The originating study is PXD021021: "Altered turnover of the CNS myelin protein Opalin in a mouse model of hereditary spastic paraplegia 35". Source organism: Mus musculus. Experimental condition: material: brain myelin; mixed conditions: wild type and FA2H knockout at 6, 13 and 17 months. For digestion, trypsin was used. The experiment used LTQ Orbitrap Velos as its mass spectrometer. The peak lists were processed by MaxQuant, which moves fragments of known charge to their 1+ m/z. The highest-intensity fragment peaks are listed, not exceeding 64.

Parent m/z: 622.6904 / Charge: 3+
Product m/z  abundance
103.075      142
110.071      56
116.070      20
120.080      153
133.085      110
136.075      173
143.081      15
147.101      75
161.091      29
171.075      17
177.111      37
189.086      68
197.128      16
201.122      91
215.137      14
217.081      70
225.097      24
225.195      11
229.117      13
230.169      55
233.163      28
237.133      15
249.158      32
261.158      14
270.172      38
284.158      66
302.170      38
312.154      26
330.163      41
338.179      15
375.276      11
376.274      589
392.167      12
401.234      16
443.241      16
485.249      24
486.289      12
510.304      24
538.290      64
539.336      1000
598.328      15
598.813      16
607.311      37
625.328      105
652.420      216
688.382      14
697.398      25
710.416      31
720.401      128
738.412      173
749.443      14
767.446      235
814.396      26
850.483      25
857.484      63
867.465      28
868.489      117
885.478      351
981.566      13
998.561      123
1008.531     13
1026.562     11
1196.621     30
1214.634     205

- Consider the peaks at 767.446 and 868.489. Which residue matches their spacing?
  Delta = 101.043; match: threonine (T) (residue mass 101.048).

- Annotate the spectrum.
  {"376.27": "y1", "539.34": "y2", "270.17": "y2(2+)", "652.42": "y3", "767.45": "y4", "868.49": "y5", "981.57": "y6", "189.09": "b2", "302.17": "b3", "401.23": "b4", "538.29": "b5", "625.33": "b6", "738.41": "b7", "885.48": "b8", "443.24": "b8(2+)", "998.56": "b9", "1214.63": "b11", "749.44": "y4-18", "850.48": "y5-18", "171.08": "b2-18", "284.16": "b3-18", "607.31": "b6-18", "720.40": "b7-18", "867.47": "b8-18", "1196.62": "b11-18", "598.81": "b11-18(2+)", "161.09": "a2", "510.30": "a5", "710.42": "a7", "857.48": "a8", "197.13": "int. TL-18", "201.12": "int. SL", "215.14": "int. TL", "217.08": "int. TD", "225.10": "int. HS", "229.12": "int. DL", "233.16": "int. LF-28", "237.13": "int. VH", "261.16": "int. LF", "312.15": "int. LTD-18", "330.16": "int. LTD", "338.18": "int. HSL", "485.25": "int. HSLF", "110.07": "H immonium", "120.08": "F immonium", "136.08": "Y immonium", "230.17": "intact tag"}

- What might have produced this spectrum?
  {"STLVHSLFLTDLYK[+229.1629]": "very strong"}

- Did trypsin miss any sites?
  There are none.

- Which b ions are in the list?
  b2, b3, b4, b5, b6, b7, b8, b9 and b11.

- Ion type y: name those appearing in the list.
  y1, y2, y3, y4, y5 and y6.